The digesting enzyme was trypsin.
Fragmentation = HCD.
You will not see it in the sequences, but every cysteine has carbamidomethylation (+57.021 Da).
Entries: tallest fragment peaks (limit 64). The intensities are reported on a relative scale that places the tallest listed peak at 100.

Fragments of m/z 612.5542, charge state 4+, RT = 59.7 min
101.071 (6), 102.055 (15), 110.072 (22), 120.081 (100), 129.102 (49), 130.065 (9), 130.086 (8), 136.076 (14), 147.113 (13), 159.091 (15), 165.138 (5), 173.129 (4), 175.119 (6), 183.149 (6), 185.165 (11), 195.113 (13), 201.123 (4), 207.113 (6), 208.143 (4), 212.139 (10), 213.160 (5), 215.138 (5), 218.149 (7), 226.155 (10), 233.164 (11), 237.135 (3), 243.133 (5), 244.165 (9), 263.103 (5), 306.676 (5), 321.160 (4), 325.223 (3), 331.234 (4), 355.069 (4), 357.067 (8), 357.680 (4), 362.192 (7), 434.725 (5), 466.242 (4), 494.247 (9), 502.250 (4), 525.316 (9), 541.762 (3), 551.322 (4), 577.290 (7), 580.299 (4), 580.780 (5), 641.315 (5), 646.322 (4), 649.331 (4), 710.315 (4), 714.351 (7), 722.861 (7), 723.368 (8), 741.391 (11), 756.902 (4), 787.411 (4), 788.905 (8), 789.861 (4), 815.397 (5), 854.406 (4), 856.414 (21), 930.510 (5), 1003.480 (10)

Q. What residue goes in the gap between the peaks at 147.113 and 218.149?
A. The difference is 71.036, which corresponds to alanine (A), residue mass 71.037.

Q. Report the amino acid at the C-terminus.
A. Lysine (K)

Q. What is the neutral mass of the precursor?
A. Using (m/z − 1.00728) × 4, the mass is 2446.188 Da.

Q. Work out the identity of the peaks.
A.
147.113: y1 +K
218.149: y2 +A
331.234: y3 +L
525.316: y5 +GH
306.676: y6 2+ +S
741.391: y7 +E
856.414: y8 +D
1003.480: y9 +F
502.250: y9 2+
226.155: b2 +KP
551.322: b5 +PID
649.331: b11 2+
722.861: b12 2+ +F
129.102: y1-H2O
130.086: y1-NH3
201.123: y2-NH3
723.368: y7-H2O
362.192: y7-H2O 2+
208.143: b2-H2O
714.351: b12-NH3 2+
195.113: internal PP
263.103: internal FD
102.055: imm(E)
110.072: imm(H)
120.081: imm(F)
159.091: imm(W)

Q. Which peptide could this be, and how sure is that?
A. KPPIDKTEWDSFFDESGHLAK
Estimated confidence: 99%

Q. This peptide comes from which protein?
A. TBC1 domain family member 21 (TBC1D21, Q8IYX1), residues 24 to 44.

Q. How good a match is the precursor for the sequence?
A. The calculated m/z is 612.5524, so the error is +2.9 ppm.